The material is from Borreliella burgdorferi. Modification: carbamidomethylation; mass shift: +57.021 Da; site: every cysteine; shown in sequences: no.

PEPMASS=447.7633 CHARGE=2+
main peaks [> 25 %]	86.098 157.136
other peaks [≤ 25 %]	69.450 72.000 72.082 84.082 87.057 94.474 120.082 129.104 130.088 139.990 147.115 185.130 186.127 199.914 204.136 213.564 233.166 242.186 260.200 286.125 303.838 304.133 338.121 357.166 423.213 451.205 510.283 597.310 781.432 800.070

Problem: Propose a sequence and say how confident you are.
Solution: {"IAIRT(ph)LK": "99%"}

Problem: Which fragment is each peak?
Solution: 147.115 y1, 260.200 y2, 185.130 b2, 129.104 y1-H2O, 130.088 y1-NH3, 242.186 y2-H2O, 157.136 a2, 338.121 int RT(ph), 451.205 int IRT(ph), 84.082 imm K-NH3, 86.098 imm L/I

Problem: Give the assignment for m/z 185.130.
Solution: You are looking at b2 at m/z 185.130, which corresponds to the first 2 residues (IA), charge 1+.

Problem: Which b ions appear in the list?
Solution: b2.